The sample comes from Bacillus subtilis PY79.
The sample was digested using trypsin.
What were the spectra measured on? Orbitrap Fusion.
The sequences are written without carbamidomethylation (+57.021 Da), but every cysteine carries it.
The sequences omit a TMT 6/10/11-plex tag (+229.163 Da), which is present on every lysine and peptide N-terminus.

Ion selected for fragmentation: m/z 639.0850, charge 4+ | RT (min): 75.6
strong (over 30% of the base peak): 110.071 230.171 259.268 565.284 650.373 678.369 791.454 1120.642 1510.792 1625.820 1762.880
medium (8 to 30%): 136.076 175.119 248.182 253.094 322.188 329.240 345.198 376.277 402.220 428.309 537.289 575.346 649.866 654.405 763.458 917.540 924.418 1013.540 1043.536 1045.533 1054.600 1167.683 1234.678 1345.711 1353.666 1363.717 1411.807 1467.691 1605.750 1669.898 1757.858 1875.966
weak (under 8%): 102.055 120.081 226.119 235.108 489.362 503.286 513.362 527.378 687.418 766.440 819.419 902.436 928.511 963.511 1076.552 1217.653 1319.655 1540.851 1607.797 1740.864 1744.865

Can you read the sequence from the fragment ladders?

The 4+ precursor at m/z 639.0850 corresponds to a neutral mass of 2552.311 Da.

y series, C-terminal residue first, counted from water plus a proton (19.018):
y1 175.119: +156.101 = R
y 1120.642: +945.523 = a stretch of undetermined residues
y 1234.678: +114.036 = N
y 1363.717: +129.039 = E
y 1510.792: +147.075 = F
y 1625.820: +115.028 = D
y 1762.880: +137.060 = H
y 1875.966: +113.086 = L/I
Mass difference, last y ion to MH+: 677.35 = a stretch of undetermined residues

The b-ion series, read from the N-terminus, with a start of 1.007 (one proton):
b1 345.198: +344.191 = maybe D, after taking off the terminal +229.16
b2 402.220: +57.022 = G
b3 565.284: +163.064 = Y
b4 678.369: +113.085 = L/I
b5 791.454: +113.085 = L/I
b6 928.511: +137.057 = H
b7 1043.536: +115.025 = D
b9 1319.655: +276.119 = a mass that would fit E + F

Reading, N- to C-terminus: [344.191 Da]GYLLHDFEN[945.523 Da]R (unresolved stretches are given as masses). L stands for leucine or isoleucine, which have the same mass.

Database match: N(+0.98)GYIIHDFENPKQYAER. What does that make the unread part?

344.191: (+229.16)-N(+0.98), 344.190 by calculation
945.523: PK(+229.16)QYAE, 945.512 by calculation
The peptide's calculated mass is 2552.307 Da.

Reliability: 0.99
Fragment assignments: 102.06 (imm E) | 110.07 (imm H) | 120.08 (imm F) | 136.08 (imm Y) | 175.12 (y1) | 230.17 (intact tag) | 235.11 (internal YA) | 253.09 (internal HD) | 345.20 (b1) | 402.22 (b2) | 503.29 (y6-H2O++) | 537.29 (a3) | 565.28 (b3) | 650.37 (a4) | 678.37 (b4) | 763.46 (a5) | 791.45 (b5) | 928.51 (b6) | 1043.54 (b7) | 1076.55 (y15++) | 1120.64 (y7) | 1217.65 (y8-NH3) | 1234.68 (y8) | 1319.66 (b9) | 1345.71 (y9-H2O) | 1363.72 (y9) | 1510.79 (y10) | 1607.80 (y11-H2O) | 1625.82 (y11) | 1744.87 (y12-H2O) | 1762.88 (y12) | 1875.97 (y13)